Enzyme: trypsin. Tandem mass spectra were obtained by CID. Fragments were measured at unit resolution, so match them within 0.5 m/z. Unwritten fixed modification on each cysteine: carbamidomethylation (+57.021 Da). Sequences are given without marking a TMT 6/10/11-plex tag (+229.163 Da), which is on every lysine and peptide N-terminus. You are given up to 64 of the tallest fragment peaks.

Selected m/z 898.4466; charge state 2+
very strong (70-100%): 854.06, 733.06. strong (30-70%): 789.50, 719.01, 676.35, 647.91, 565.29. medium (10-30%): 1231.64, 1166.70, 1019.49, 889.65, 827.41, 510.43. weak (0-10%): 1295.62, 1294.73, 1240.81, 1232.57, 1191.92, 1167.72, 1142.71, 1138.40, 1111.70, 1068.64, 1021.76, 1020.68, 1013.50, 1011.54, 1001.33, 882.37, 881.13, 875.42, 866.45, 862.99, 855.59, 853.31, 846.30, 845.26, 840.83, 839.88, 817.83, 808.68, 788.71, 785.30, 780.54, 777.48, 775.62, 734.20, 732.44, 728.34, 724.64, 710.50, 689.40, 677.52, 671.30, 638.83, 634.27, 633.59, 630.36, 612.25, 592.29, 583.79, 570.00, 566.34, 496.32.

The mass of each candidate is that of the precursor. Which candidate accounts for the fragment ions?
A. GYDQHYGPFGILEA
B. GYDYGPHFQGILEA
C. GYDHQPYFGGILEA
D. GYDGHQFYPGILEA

Candidate B: GYDYGPHFQGILEA. Matched b and y ions: 8 for A, 19 for B, 8 for C and 8 for D.

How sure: secure, 99%
Labelled peaks:
| m/z | ion |
|---|---|
| 854.06 | b13++ |
| 733.06 | b11++ |
| 789.50 | b12++ |
| 676.35 | b10++ |
| 647.91 | b9++ |
| 565.29 | b3 |
| 1166.70 | b8 |
| 1019.49 | b7 |
| 889.65 | precursor-H2O++ |
| 1231.64 | y11 |
| 510.43 | b7++ |
| 583.79 | b8++ |
| 785.30 | b5 |
| 1020.68 | b7 13C |
| 1232.57 | y11 13C |
| 777.48 | y7 |
| 728.34 | b4 |
| 1294.73 | b9 |
| 630.36 | y6 |
| 1068.64 | y10 |
| 882.37 | b6 |
| 1167.72 | b8 13C |
| 566.34 | b3 13C |
| 1011.54 | y9 |
| 1295.62 | b9 13C |